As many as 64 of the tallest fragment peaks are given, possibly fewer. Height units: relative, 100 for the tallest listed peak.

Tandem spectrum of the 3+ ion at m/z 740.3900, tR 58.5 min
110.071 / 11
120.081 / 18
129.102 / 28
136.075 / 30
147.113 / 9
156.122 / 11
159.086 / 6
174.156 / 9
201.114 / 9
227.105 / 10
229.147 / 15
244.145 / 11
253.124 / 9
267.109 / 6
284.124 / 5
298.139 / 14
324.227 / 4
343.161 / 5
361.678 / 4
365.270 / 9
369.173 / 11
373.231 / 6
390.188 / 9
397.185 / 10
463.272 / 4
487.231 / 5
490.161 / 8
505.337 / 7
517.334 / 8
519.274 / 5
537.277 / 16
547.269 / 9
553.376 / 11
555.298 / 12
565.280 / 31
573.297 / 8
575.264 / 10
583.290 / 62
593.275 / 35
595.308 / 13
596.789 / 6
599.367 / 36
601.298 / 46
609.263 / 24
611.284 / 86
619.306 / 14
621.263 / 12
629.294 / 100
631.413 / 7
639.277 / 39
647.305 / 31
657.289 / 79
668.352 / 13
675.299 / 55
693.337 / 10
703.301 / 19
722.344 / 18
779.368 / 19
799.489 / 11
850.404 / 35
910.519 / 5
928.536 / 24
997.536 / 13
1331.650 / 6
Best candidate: HEAAEALGALNDVESLPILEK
ID confidence: near certain
Chemical formula: C97H159N25O34
Precursor error: +0.0 ppm
Neutral mass: 2218.148 Da
Peak identities: 110.071 immonium H, 129.102 y1-H2O, 147.113 y1, 267.109 b2, 361.678 b7²⁺, 390.188 b8²⁺, 596.789 b12²⁺, 609.263 b6, 722.344 b7, 779.368 b8, 799.489 y7, 850.404 b9, 910.519 y8-H2O, 928.536 y8

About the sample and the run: The protease used was trypsin.